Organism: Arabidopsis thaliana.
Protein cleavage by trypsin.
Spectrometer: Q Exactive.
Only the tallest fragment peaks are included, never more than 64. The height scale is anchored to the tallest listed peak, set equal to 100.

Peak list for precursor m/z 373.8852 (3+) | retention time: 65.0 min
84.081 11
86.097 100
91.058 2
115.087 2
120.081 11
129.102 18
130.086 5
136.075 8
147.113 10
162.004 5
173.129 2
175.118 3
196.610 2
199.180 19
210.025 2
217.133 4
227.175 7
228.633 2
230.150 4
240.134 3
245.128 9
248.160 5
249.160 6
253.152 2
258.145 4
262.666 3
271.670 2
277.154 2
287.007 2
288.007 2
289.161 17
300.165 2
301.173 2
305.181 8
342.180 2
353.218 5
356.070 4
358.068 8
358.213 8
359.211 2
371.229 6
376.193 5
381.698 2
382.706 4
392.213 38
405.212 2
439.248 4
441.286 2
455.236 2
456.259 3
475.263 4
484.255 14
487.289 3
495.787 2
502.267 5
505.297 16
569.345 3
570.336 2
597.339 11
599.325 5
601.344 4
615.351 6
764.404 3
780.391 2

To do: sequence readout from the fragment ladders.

The precursor's neutral mass is 1118.634 Da, given m/z 373.8852 and charge 3+.

Beginning at water plus a proton (19.018), read the y ions from the C-terminus:
y1 147.113: +128.095 = K
y2 248.160: +101.047 = T
y3 305.181: +57.021 = G
y4 392.213: +87.032 = S
y5 505.297: +113.084 = L/I
How far from the last y ion to MH+? 614.34 = a stretch of undetermined residues

b fragments, read from the N-terminus, starting with one proton (1.007):
b2 258.145: +257.138 = maybe E + K, or R + T; order not shown
b4 502.267: +244.122 = maybe F + P, or L/I + M; order not shown
b5 615.351: +113.084 = L/I

Putting the steps together: [257.138][244.122]LLSGTK. This is not a full sequence. I and L are not distinguished.

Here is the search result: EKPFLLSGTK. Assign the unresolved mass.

- EK: calculated 257.138, observed 257.138
- PF: calculated 244.121, observed 244.122
Whole peptide: calculated 1118.634 Da, measured 1118.634.

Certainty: 99%
Fragment ions: 84.081 is imm(K-NH3); 86.097 is imm(L/I); 120.081 is imm(F); 129.102 is y1-H2O+; 130.086 is y1-NH3+; 147.113 is y1+; 196.610 is y4++; 199.180 is int(LL-CO); 217.133 is int(PF-CO); 227.175 is int(LL); 230.150 is a2+; 240.134 is b2-H2O+; 245.128 is int(PF); 248.160 is y2+; 253.152 is y5++; 258.145 is b2+; 305.181 is y3+; 358.213 is int(PFL); 371.229 is int(LLSG); 392.213 is y4+; 484.255 is b4-H2O+; 487.289 is y5-H2O+; 502.267 is b4+; 505.297 is y5+; 597.339 is b5-H2O+; 615.351 is b5+